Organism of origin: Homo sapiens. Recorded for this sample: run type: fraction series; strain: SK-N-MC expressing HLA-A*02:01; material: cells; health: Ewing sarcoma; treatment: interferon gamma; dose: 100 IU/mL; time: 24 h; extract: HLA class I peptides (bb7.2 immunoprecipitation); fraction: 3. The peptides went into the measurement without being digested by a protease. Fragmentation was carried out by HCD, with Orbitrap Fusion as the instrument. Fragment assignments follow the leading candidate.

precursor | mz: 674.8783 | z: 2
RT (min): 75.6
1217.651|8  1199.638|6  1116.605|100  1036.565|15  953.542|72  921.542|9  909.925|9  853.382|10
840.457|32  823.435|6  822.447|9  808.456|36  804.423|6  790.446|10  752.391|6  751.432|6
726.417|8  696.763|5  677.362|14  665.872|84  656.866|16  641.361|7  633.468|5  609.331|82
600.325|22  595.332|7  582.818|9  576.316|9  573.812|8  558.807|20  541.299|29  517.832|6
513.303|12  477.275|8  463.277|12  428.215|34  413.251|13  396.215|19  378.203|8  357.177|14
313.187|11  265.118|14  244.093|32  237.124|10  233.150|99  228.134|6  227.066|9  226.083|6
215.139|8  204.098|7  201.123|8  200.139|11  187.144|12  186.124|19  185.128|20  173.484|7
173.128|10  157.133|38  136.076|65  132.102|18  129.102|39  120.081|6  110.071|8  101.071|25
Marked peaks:
132.102 y1+
233.150 y2+
396.215 y3+
751.432 y6+
808.456 y7+
921.542 y8+
1036.565 y9+
582.818 y10++
185.128 b2+
313.187 b3+
428.215 b4+
541.299 b5+
726.417 b7+
840.457 b8+
953.542 b9+
477.275 b9++
1116.605 b10+
558.807 b10++
1217.651 b11+
609.331 b11++
215.139 y2-H2O+
378.203 y3-H2O+
790.446 y7-H2O+
573.812 y10-H2O++
822.447 b8-H2O+
823.435 b8-NH3+
1199.638 b11-H2O+
600.325 b11-H2O++
157.133 a2+
513.303 a5+
665.872 p-H2O++
186.124 internal GK
200.139 internal NI-CO
228.134 internal NI
237.124 internal YT-CO
244.093 internal QD
265.118 internal YT
357.177 internal LQD
413.251 internal IGKN
101.071 imm(Q)
136.076 imm(Y)
Likeliest peptide: ALQDIGKNIYTI
Probability correct: 99%
Modifications: none
Chemical formula: C61H101N15O19
Precursor error: +1.7 ppm